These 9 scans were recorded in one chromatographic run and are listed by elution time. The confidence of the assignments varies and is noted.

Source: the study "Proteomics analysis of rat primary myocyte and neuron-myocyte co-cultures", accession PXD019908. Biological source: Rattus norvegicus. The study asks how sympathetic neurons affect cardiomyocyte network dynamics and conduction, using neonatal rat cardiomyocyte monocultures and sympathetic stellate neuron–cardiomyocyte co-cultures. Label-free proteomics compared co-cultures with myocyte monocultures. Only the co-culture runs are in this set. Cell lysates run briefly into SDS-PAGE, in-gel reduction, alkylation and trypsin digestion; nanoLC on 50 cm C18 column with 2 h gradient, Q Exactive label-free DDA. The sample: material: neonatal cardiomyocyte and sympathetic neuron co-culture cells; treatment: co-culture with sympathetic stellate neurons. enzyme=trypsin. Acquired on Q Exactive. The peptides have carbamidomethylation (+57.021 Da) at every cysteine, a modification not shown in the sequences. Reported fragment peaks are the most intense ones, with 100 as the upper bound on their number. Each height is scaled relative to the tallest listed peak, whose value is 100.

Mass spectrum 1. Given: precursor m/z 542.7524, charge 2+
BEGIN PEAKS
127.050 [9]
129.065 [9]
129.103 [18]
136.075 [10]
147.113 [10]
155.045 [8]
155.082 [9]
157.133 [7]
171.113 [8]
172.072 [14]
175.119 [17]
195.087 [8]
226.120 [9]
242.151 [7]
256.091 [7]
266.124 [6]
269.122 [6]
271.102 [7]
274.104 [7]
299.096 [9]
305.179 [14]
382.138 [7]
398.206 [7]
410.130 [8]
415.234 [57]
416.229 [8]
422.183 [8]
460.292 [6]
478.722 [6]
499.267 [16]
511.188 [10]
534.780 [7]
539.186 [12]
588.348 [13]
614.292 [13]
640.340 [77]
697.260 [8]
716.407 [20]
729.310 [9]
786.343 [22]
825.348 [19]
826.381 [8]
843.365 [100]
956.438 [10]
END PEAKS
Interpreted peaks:
| m/z | ion |
|---|---|
| 147.113 | y1 |
| 305.179 | y3 |
| 499.267 | y5 |
| 614.292 | y6 |
| 729.310 | y7 |
| 786.343 | y8 |
| 843.365 | y9 |
| 422.183 | y9(2+) |
| 956.438 | y10 |
| 478.722 | y10(2+) |
| 129.065 | b2 |
| 242.151 | b3 |
| 129.103 | y1-H2O |
| 825.348 | y9-H2O |
ID: GALGGDDGHGTK (very strong)
Precursor error: -3.9 ppm; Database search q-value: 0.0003; Organism: Rattus norvegicus

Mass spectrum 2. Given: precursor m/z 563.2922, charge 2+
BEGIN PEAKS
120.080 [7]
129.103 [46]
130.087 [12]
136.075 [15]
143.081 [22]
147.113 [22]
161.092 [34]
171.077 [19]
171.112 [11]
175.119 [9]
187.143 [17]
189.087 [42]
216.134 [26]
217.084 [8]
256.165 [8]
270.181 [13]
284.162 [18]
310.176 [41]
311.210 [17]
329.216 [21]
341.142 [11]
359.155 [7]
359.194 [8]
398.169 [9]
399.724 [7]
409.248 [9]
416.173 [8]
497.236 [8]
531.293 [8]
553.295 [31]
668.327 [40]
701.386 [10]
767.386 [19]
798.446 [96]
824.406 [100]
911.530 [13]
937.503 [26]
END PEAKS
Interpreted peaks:
| m/z | ion |
|---|---|
| 147.113 | y1 |
| 310.176 | y2 |
| 409.248 | y3 |
| 553.295 | y5 |
| 668.327 | y6 |
| 767.386 | y7 |
| 824.406 | y8 |
| 937.503 | y9 |
| 189.087 | b2 |
| 359.194 | b4 |
| 129.103 | y1-H2O |
| 130.087 | y1-NH3 |
| 171.077 | b2-H2O |
| 284.162 | b3-H2O |
| 161.092 | a2 |
| 171.112 | internal IG |
| 270.181 | internal IGV |
| 359.155 | internal VDGS |
| 136.075 | immonium Y |
ID: STIGVDGSVYK (very strong)
Precursor error: -1.3 ppm; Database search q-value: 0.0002; Organism: Rattus norvegicus

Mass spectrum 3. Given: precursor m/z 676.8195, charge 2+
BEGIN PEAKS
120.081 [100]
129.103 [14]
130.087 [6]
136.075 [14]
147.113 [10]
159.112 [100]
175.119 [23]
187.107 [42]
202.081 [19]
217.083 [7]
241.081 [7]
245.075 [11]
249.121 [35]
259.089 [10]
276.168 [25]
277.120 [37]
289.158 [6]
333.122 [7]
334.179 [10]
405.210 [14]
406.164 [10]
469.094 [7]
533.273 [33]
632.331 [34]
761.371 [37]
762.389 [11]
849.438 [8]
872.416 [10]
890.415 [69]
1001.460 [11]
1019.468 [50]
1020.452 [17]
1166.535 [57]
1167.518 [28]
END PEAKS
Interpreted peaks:
| m/z | ion |
|---|---|
| 175.119 | y1 |
| 276.168 | y2 |
| 405.210 | y3 |
| 533.273 | y4 |
| 632.331 | y5 |
| 761.371 | y6 |
| 890.415 | y7 |
| 1019.468 | y8 |
| 1166.535 | y9 |
| 187.107 | b2 |
| 334.179 | b3 |
| 872.416 | y7-H2O |
| 1001.460 | y8-H2O |
| 159.112 | a2 |
| 249.121 | internal FE-CO |
| 277.120 | internal FE |
| 406.164 | internal FEE |
| 120.081 | immonium F |
ID: SVFEEEVQETR (very strong)
Precursor error: -0.8 ppm; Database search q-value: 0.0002; Organism: Rattus norvegicus

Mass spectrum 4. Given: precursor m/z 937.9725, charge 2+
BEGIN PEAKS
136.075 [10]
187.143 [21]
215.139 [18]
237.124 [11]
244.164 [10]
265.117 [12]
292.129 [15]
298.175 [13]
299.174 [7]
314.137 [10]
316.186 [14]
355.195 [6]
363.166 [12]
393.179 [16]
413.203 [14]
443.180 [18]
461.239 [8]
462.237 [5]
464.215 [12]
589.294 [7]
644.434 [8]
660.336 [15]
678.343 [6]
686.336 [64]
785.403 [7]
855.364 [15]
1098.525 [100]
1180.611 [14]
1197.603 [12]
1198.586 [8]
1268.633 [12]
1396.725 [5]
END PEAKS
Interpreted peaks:
| m/z | ion |
|---|---|
| 244.164 | y2 |
| 686.336 | y6 |
| 785.403 | y7 |
| 1098.525 | y10 |
| 1197.603 | y11 |
| 1268.633 | y12 |
| 215.139 | b2 |
| 316.186 | b3 |
| 678.343 | b6 |
| 355.195 | y3-H2O |
| 298.175 | b3-H2O |
| 461.239 | b4-H2O |
| 660.336 | b6-H2O |
| 187.143 | a2 |
| 237.124 | internal TY-CO |
| 265.117 | internal TY |
| 292.129 | internal YQ |
| 314.137 | internal PSE |
| 363.166 | internal YQA |
| 413.203 | internal VPSE |
| 462.237 | internal YQAV |
| 464.215 | internal TYQA |
| 136.075 | immonium Y |
ID: TITYQAVPSEVPSEEPK (very strong)
Precursor error: -0.3 ppm; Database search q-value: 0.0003; Organism: Rattus norvegicus

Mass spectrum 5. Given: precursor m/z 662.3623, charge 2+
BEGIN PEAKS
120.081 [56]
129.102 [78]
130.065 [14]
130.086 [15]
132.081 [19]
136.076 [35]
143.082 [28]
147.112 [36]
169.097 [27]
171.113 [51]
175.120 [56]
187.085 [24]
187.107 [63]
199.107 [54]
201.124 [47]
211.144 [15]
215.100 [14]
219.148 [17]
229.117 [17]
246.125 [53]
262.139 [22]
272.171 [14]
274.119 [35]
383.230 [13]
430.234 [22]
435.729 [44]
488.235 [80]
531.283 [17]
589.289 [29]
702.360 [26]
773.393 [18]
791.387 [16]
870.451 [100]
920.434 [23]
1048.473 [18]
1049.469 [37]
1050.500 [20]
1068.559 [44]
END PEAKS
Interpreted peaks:
| m/z | ion |
|---|---|
| 147.112 | y1 |
| 262.139 | y2 |
| 488.235 | y4 |
| 589.289 | y5 |
| 702.360 | y6 |
| 773.393 | y7 |
| 870.451 | y8 |
| 435.729 | y8(2+) |
| 1068.559 | y10 |
| 143.082 | b2 |
| 129.102 | y1-H2O |
| 130.086 | y1-NH3 |
| 383.230 | internal ALPT |
ID: AALPTPALTPEDK (very strong)
Precursor error: +1.4 ppm; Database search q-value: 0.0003; Organism: Rattus norvegicus

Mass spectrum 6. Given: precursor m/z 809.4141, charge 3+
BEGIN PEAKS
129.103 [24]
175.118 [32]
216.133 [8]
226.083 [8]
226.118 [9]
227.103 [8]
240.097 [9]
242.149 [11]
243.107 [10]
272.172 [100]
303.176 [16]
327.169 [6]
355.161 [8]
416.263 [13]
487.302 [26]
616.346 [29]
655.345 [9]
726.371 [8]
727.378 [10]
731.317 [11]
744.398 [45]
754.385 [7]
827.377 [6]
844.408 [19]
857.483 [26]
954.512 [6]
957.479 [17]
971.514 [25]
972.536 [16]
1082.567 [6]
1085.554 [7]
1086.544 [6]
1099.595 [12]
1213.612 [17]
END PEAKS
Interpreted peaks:
| m/z | ion |
|---|---|
| 175.118 | y1 |
| 303.176 | y2 |
| 416.263 | y3 |
| 487.302 | y4 |
| 616.346 | y5 |
| 744.398 | y6 |
| 857.483 | y7 |
| 971.514 | y8 |
| 1099.595 | y9 |
| 216.133 | b2 |
| 731.317 | b6 |
| 844.408 | b7 |
| 957.479 | b8 |
| 1085.554 | b9 |
| 1213.612 | b10 |
| 727.378 | y6-NH3 |
| 954.512 | y8-NH3 |
| 1082.567 | y9-NH3 |
| 726.371 | y12-H2O(2+) |
| 327.169 | b3-H2O |
| 827.377 | b7-NH3 |
| 242.149 | internal LQ |
| 243.107 | internal QN |
ID: SKEQEELLQQNQNLQEALQR (very strong)
Precursor error: +0.3 ppm; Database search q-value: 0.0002; Organism: Rattus norvegicus

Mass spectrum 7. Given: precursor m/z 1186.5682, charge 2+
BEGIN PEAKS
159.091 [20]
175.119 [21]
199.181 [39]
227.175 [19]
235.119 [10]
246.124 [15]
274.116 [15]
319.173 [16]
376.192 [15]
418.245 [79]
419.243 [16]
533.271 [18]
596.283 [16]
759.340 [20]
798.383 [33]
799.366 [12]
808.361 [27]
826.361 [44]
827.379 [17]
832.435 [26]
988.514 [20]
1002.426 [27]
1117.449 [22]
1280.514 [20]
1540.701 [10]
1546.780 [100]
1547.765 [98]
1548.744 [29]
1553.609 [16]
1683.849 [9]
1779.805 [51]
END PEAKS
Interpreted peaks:
| m/z | ion |
|---|---|
| 175.119 | y1 |
| 319.173 | y3 |
| 418.245 | y4 |
| 533.271 | y5 |
| 832.435 | y7 |
| 988.514 | y9 |
| 1546.780 | y14 |
| 1683.849 | y15 |
| 826.361 | b8 |
| 1540.701 | b15 |
| 808.361 | b8-H2O |
| 235.119 | internal HP |
| 159.091 | immonium W |
ID: VASEQSSHPTCTVGVWIDVGSR (strong)
Precursor error: -0.3 ppm; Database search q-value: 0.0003; Organism: Rattus norvegicus

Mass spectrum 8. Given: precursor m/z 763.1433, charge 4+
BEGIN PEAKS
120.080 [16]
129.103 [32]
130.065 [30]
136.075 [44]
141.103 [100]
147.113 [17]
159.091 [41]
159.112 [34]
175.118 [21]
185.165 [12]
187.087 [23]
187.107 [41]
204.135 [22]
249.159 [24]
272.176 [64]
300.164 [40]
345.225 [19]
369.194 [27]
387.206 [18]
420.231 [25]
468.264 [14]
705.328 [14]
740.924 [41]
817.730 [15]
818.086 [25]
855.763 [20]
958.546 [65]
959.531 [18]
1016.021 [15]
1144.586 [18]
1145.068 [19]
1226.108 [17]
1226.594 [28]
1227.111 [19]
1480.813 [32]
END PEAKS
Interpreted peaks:
| m/z | ion |
|---|---|
| 147.113 | y1 |
| 204.135 | y2 |
| 1480.813 | y14 |
| 740.924 | y14(2+) |
| 1144.586 | y20(2+) |
| 1226.108 | y21(2+) |
| 817.730 | y21(3+) |
| 387.206 | b3 |
| 129.103 | y1-H2O |
| 187.107 | y2-NH3 |
| 369.194 | b3-H2O |
| 468.264 | b4-H2O |
| 272.176 | a2 |
| 120.080 | immonium F |
| 136.075 | immonium Y |
| 159.091 | immonium W |
ID: IWSVIYEENCFKPQTIQRPLASGQGK (weak)

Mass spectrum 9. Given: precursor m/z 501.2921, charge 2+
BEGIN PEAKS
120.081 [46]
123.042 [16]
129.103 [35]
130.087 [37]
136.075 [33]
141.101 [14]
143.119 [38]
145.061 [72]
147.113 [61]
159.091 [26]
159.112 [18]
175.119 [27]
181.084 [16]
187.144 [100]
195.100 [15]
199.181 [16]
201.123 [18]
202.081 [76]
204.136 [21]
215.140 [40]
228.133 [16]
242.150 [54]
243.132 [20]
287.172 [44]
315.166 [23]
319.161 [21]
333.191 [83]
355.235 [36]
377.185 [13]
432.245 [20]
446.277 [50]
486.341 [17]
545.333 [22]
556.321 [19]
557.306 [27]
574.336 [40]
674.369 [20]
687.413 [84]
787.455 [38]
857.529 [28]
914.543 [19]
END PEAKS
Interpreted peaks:
| m/z | ion |
|---|---|
| 147.113 | y1 |
| 333.191 | y2 |
| 446.277 | y3 |
| 574.336 | y4 |
| 687.413 | y5 |
| 857.529 | y7 |
| 914.543 | y8 |
| 145.061 | b2 |
| 202.081 | b3 |
| 315.166 | b4 |
| 129.103 | y1-H2O |
| 130.087 | y1-NH3 |
| 556.321 | y4-H2O |
| 557.306 | y4-NH3 |
| 287.172 | a4 |
| 228.133 | internal GGL |
| 242.150 | internal LQ |
| 355.235 | internal LLQ |
| 159.091 | immonium W |
ID: SGGLLQLWK (very strong)
Precursor error: -0.9 ppm; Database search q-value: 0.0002; Organism: Rattus norvegicus